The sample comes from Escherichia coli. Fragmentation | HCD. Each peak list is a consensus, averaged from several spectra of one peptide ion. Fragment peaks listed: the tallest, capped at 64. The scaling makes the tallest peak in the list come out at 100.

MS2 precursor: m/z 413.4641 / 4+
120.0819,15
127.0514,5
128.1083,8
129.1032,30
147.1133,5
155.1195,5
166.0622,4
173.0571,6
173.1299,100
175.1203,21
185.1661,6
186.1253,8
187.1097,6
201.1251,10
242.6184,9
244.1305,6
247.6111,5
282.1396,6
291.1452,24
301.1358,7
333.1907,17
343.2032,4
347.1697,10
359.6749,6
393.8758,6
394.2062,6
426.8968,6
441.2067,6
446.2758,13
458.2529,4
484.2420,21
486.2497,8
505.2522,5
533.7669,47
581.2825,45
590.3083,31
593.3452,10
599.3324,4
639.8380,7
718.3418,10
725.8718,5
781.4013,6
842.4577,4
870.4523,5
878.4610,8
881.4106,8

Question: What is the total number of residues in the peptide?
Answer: It contains 15 residues.

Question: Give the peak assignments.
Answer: 175.1203 [y1] | 347.1697 [y3] | 242.6184 [y4++] | 581.2825 [y5] | 291.1452 [y5++] | 718.3418 [y6] | 359.6749 [y6++] | 881.4106 [y7] | 441.2067 [y7++] | 505.2522 [y8++] | 533.7669 [y9++] | 590.3083 [y10++] | 393.8758 [y10+++] | 639.8380 [y11++] | 426.8968 [y11+++] | 725.8718 [y13++] | 201.1251 [b2] | 282.1396 [y5-H2O++] | 458.2529 [b9-H2O++] | 173.1299 [a2] | 173.0571 [int GD] | 186.1253 [int GK] | 301.1358 [int YH] | 486.2497 [int GKYH] | 394.2062 [y10+++ M+1]

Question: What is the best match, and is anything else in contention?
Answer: TVGDVLGKYHPHGDR
P(correct): 99%

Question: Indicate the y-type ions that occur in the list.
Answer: y1, y3, y4, y5, y6, y7, y8, y9, y10, y11 and y13.